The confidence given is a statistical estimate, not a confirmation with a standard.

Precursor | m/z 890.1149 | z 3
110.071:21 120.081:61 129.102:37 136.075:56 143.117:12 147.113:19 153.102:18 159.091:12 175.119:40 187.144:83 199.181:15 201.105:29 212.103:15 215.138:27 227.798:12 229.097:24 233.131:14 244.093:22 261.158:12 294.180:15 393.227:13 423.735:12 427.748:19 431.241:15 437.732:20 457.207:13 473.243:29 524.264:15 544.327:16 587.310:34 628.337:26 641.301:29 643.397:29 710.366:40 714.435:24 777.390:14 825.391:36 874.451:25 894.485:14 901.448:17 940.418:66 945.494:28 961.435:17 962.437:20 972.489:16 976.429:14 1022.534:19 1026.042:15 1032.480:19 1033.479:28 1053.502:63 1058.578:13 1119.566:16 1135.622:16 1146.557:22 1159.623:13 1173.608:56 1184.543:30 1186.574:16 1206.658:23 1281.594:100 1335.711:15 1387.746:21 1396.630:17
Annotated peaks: y1 +R = 175.119 | y3 +FA = 393.227 | y4 +M = 524.264 | y6 +SV = 710.366 | y7 +D = 825.391 | y8 +D = 940.418 | y9 +L = 1053.502 | y10 +M = 1184.543 | y11 +P = 1281.594 | y11 2+ = 641.301 | y12 +D = 1396.630 | b2 +TL = 215.138 | b11 = 1159.623 | b13 +LD = 1387.746 | b3-H2O = 294.180 | a2 = 187.144 | PPVH internal = 431.241 | LDPM internal = 457.207 | PPVHL internal = 544.327 | PPVHLV internal = 643.397 | immonium H = 110.071 | immonium F = 120.081
Best hit: TLPPVHLVAC[+57.0215]ALDPMLDDSVMFAR
P(correct): 99%
Modifications: carbamidomethylation on C10
Formula: C118H190N30O34S3
Monoisotopic mass: 2667.3223 Da
Precursor error: +0.2 ppm
Bonds covered: 12 of 23
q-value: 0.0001
Neutral mass: 2667.323 Da
Order not fixed by the main ion series: T1-L2, P3-A11, S19-V20, F22-A23

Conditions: In terms of species, the sample is from Mus musculus. Enzyme used for proteolysis: trypsin. The peptide ions were fragmented by HCD; the mass spectrometer was Orbitrap Exploris 480.